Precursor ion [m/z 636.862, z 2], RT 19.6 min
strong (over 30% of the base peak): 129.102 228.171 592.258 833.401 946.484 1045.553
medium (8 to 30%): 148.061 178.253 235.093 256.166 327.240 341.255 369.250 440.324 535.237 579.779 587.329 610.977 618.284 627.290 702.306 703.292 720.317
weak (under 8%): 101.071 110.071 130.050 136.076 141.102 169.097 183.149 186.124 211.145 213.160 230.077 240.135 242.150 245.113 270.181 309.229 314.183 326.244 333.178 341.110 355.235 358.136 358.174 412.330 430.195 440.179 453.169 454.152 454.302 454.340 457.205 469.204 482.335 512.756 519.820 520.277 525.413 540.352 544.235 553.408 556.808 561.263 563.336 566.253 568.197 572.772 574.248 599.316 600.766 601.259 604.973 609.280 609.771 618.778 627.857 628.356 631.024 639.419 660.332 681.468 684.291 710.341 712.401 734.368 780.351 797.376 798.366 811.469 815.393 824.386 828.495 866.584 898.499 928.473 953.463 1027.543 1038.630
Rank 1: VKVLLQGKGDSE
Confidence in the match: firm
Molecular formula: C55H97N15O19
Calculated mass: 1271.7085 Da
Cleavages seen: 10 of 11
From protein: Myosin-9 (MYH9, P35579)
Residues: 1233-1244
Species: Homo sapiens
Neutral mass: 1271.709 Da
Order not shown by the fragments: G9-D10
Peak labels: 148.061 -> y1 +E, 235.093 -> y2 +S, 535.237 -> y5 +KGD, 592.258 -> y6 +G, 720.317 -> y7 +Q, 833.401 -> y8 +L, 946.484 -> y9 +L, 1045.553 -> y10 +V, 587.329 -> y11²⁺ +K, 228.171 -> b2 +VK, 327.240 -> b3 +V, 440.324 -> b4 +L, 553.408 -> b5 +L, 681.468 -> b6 +Q, 866.584 -> b8 +GK, 1038.630 -> b10 +GD, 519.820 -> b10²⁺, 563.336 -> b11²⁺ +S, 130.050 -> y1-H2O, 574.248 -> y6-H2O, 702.306 -> y7-H2O, 703.292 -> y7-NH3, 815.393 -> y8-H2O, 928.473 -> y9-H2O, 1027.543 -> y10-H2O, 211.145 -> b2-NH3, 309.229 -> b3-H2O, 412.330 -> a4, 525.413 -> a5, 627.857 -> prec-H2O²⁺, 186.124 -> int(GK), 213.160 -> int(VL), 242.150 -> int(LQ), 314.183 -> int(QGK), 326.244 -> int(VLL), 341.255 -> int(KVL), 355.235 -> int(LLQ), 358.174 -> int(GKGD), 454.302 -> int(VLLQ), 454.340 -> int(KVLL), 101.071 -> imm. Q, 628.356 -> prec-H2O²⁺ M+1

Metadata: The sample originates from Homo sapiens. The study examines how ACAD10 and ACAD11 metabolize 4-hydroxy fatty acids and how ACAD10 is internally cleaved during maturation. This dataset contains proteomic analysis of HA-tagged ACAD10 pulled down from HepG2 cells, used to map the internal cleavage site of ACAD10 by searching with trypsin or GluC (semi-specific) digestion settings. The sample was digested using Glu-C. Fragmentation by HCD; spectra measured on Orbitrap Fusion Lumos.